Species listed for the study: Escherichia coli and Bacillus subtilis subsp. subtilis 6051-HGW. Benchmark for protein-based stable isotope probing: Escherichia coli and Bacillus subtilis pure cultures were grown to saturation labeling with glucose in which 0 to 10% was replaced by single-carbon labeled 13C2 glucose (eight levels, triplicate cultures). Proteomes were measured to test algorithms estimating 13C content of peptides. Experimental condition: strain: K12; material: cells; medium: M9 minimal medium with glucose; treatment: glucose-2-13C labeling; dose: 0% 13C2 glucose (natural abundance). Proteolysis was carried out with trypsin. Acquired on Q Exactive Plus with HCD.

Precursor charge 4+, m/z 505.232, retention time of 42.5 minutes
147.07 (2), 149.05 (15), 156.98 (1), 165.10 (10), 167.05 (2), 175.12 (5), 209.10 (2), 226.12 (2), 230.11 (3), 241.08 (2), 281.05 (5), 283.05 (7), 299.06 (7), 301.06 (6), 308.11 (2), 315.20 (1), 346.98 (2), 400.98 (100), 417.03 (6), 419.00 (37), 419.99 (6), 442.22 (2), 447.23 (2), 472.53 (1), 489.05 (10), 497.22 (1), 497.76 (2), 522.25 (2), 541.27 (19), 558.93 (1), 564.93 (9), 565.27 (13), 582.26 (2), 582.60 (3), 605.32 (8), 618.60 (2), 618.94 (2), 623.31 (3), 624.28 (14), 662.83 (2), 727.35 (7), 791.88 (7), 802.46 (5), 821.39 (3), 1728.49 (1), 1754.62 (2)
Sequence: FC[Carbamidomethyl]QEEDKSTNRPYTSR
Match confidence: firm, 99%
Explained intensity: 21%
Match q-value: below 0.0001
Protein match: Fructose-1,6-bisphosphatase class 1 (fbp, Q8XCF0)
Residues: 223-238
Precursor neutral mass: 2016.899 Da
Peak assignments:
mz,ion
175.12,y1 +R
623.31,y5
447.23,y7(2+) +NR
497.76,y8(2+) +T
541.27,y9(2+) +S
605.32,y10(2+) +K
662.83,y11(2+) +D
442.22,y11(3+)
727.35,y12(2+) +E
791.88,y13(2+) +E
624.28,y15(3+) +C[Carbamidomethyl]Q
308.11,b2 +FC[Carbamidomethyl]